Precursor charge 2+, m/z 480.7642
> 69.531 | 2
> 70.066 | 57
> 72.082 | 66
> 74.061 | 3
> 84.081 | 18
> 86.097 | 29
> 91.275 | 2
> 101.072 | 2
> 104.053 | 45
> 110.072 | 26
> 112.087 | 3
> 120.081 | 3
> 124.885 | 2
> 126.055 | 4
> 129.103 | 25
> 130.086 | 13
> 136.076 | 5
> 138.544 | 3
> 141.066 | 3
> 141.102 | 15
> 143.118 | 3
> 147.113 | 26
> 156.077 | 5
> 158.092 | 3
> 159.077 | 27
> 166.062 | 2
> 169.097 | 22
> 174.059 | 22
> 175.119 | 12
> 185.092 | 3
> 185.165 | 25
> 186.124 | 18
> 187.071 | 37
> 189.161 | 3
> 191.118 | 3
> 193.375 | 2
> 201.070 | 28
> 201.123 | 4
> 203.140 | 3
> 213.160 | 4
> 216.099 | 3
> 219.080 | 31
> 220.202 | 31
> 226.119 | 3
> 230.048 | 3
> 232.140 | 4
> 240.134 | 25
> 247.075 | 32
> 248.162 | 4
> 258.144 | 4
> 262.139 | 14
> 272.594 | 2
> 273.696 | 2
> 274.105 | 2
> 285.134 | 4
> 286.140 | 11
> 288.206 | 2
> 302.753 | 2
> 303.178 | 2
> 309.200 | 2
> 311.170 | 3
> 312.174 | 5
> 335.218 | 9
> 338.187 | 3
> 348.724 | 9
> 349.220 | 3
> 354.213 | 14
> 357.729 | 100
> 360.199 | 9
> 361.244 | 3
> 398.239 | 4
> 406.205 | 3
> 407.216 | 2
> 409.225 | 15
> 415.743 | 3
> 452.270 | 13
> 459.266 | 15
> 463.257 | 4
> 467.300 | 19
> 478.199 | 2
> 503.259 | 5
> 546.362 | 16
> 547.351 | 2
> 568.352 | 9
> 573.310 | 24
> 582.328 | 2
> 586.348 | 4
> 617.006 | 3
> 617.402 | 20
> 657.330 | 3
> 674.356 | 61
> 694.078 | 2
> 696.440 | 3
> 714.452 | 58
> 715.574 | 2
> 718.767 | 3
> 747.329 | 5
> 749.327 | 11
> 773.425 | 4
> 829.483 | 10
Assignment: MDPAK[Carbamidomethyl]ITK (highly likely, 90%)
Modified residues: carbamidomethylation on K5; Theoretical neutral mass: 959.5110 Da; Intensity explained: 43%; Cleavages seen: 7 of 7; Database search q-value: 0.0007; From protein: ATP synthase subunit alpha, mitochondrial (blw, P35381); Neutral mass: 959.514 Da
Assignments:
m/z 147.11: y1 +K
m/z 248.16: y2 +T
m/z 361.24: y3 +I
m/z 546.36: y4 +K[Carbamidomethyl]
m/z 617.40: y5 +A
m/z 309.20: y5++
m/z 714.45: y6 +P
m/z 357.73: y6++
m/z 829.48: y7 +D
m/z 247.08: b2 +MD
m/z 129.10: y1-H2O
m/z 130.09: y1-NH3
m/z 696.44: y6-H2O
m/z 348.72: y6-H2O++
m/z 349.22: y6-NH3++
m/z 219.08: a2
m/z 354.21: int. PAK[Carbamidomethyl]
m/z 467.30: int. PAK[Carbamidomethyl]I
m/z 70.07: imm(P)
m/z 74.06: imm(T)
m/z 84.08: imm(K-NH3)
m/z 86.10: imm(L/I)
m/z 104.05: imm(M)

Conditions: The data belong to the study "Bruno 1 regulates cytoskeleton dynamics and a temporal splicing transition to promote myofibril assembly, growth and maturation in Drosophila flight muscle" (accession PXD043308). In terms of species, the sample is from Drosophila melanogaster. The protease used was trypsin. Spectra from Q Exactive HF, fragmentation method HCD.